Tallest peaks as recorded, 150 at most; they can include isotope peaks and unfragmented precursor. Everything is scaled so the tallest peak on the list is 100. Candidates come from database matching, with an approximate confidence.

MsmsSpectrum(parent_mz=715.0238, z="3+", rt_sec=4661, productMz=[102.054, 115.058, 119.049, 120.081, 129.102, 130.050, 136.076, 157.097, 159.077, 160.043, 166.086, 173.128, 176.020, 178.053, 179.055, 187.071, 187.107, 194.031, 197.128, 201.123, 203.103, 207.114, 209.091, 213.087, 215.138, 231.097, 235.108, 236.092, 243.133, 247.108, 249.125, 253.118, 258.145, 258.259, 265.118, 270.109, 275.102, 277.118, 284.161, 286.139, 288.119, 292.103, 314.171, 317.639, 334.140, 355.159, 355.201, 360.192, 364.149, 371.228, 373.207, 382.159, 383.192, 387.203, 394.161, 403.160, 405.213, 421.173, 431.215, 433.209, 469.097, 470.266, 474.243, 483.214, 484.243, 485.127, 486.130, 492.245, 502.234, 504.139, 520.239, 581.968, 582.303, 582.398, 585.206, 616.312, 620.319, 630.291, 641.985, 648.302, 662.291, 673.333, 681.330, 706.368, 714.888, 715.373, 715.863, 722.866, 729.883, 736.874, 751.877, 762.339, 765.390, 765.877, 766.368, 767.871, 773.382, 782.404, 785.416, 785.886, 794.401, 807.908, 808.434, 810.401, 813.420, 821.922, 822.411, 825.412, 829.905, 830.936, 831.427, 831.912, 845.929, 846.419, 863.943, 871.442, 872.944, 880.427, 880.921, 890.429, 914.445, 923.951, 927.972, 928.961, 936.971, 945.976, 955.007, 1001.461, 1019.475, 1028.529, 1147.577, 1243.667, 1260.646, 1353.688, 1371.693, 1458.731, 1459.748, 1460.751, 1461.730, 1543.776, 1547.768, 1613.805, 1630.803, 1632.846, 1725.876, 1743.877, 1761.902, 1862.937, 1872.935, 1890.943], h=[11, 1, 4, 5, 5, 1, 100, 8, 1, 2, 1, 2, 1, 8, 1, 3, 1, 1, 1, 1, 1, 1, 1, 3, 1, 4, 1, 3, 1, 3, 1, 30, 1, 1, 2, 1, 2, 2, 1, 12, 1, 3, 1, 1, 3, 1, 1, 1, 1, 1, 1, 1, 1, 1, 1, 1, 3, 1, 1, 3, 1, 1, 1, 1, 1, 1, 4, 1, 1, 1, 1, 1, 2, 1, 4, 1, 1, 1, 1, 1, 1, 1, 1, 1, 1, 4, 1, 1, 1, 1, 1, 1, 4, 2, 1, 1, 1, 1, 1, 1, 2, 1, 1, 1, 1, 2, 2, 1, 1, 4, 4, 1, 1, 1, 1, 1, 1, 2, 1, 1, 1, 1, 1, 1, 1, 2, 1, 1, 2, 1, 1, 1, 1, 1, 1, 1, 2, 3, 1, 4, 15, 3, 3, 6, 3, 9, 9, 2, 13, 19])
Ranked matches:
#1 VGEFSGANKEKLEASITEYA [0.99]
Mods: none | Error: +0.7 ppm | Matched intensity: 72% | Bonds covered: 15 of 19 | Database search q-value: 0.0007 | Source protein: Thioredoxin (Txn, P10639) | Location: 86-105 | Observed mass: 2142.050 Da | Order taken from the database: V1-G2, G6-A7, E13-A14, Y19-A20
Annotation:
- immonium Y, 136.076
- y2, 253.118
- b18, 1890.943
- b15, 1547.768
- b18-H2O, 1872.935
- b3, 286.139
- immonium E, 102.054
- b17, 1761.902
- b17-H2O, 1743.877
- b2, 157.097
- a2, 129.102
- immonium F, 120.081
- b16++, 830.936
- internal TE, 231.097
- b15-H2O++, 765.390
- b4, 433.209
- b14, 1460.751
- internal GE, 187.071
- internal GEF, 334.140
- a4, 405.213
- internal TE-H2O, 213.087
- b10, 1019.475
- b15-NH3++, 765.877
- internal SI-CO, 173.128
- b18++, 945.976
- a18, 1862.937
- b16-H2O++, 821.922
- internal EF, 277.118
- b16-NH3++, 822.411
- internal TE-CO, 203.103
- b13-H2O, 1371.693
- b17-NH3++, 872.944
- b12, 1260.646
- b5, 520.239
- b9, 890.429
- b10-H2O, 1001.461
- y3-H2O, 364.149
- y4, 483.214
- internal SI, 201.123
- b8, 762.339
- internal EAS-H2O, 270.109
- b7, 648.302
- b11, 1147.577
- internal IT-H2O, 197.128
- internal TEY, 394.161
- b7-H2O, 630.291
- internal GEFS, 421.173
- internal IT, 215.138
- b18-H2O++, 936.971
- internal LE, 243.133
- internal EAS, 288.119
- b5-H2O, 502.234
- internal EKL, 371.228
- internal EF-CO, 249.125
- a3, 258.145
- internal AS, 159.077
- internal ASIT, 373.207
- y3, 382.159
- a5, 492.245
- y2-H2O, 235.108
- internal SITE, 431.215
- internal LEA, 314.171

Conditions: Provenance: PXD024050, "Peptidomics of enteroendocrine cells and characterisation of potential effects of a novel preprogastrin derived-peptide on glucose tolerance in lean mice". Origin (species): Mus musculus. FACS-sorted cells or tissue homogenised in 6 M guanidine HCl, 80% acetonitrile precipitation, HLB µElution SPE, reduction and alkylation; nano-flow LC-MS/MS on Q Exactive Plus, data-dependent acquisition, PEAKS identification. The peptides were analyzed without enzymatic digestion.